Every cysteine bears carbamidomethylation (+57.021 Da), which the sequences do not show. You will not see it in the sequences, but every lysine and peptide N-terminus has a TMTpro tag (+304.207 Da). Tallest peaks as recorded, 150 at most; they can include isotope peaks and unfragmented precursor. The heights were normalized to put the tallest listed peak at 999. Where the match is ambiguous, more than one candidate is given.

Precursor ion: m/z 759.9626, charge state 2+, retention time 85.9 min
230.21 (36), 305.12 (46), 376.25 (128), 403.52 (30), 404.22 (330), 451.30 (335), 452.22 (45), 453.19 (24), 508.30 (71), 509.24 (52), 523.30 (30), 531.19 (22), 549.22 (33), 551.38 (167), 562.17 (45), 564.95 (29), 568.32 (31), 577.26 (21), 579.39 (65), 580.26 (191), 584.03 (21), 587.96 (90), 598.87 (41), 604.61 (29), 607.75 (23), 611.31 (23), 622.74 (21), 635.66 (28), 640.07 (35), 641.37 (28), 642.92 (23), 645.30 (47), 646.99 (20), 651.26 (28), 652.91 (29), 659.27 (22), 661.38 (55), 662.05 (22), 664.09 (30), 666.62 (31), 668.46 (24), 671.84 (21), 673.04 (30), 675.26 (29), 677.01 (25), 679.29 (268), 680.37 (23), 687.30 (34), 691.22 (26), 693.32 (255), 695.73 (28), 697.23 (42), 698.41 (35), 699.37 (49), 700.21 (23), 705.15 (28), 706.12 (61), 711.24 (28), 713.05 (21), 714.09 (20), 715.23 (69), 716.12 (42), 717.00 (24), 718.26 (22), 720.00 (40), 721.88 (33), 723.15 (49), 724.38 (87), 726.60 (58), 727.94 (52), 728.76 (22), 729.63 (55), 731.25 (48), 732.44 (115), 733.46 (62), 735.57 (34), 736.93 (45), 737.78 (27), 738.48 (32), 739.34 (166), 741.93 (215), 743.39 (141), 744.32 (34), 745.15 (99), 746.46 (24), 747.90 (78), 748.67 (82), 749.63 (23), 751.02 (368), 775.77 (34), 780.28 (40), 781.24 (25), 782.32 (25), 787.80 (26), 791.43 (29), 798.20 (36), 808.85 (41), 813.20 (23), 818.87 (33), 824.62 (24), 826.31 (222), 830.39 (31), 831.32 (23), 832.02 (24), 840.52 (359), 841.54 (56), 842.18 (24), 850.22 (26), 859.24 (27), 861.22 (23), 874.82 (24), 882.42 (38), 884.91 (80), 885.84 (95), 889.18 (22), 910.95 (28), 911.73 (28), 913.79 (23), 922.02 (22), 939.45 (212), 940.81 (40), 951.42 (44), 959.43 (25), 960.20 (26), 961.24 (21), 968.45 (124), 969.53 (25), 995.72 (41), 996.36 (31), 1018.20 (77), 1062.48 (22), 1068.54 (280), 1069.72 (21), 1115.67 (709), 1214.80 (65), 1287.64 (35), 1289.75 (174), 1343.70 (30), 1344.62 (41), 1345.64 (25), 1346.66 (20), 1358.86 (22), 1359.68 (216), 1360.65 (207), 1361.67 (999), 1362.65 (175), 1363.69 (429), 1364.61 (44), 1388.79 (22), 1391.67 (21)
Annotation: {"376.25": "a1", "404.22": "b1", "451.30": "y1", "452.22": "y1 M+1", "523.30": "a2", "551.38": "b2", "580.26": "y2", "661.38": "b3-H2O", "679.29": "b3", "680.37": "b3 M+1", "693.32": "y3", "751.02": "precursor-H2O^2+", "826.31": "b4", "840.52": "y4", "841.54": "y4 M+1", "939.45": "b5", "968.45": "y5", "969.53": "y5 M+1", "1068.54": "b6", "1069.72": "b6 M+1", "1115.67": "y6"}
Rank 1: VFQFLEK
Assignment confidence: low
Close rivals: VFQFIEK [low]
Measured neutral mass: 1517.911 Da

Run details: The biological material was derived from Homo sapiens. The study asks how extracellular matrix remodelling in heart failure changes the RNA-binding protein hnRNPC, its localisation to the sarcomeric Z-disk, and alternative splicing. The proteomics part uses hnRNPC immunoprecipitation and TMT-labelled quantitative proteomics. The peptides result from digestion with trypsin. MS/MS on Orbitrap Fusion Lumos, fragmentation by CID. MS2 resolution: low (0.5 m/z tolerance).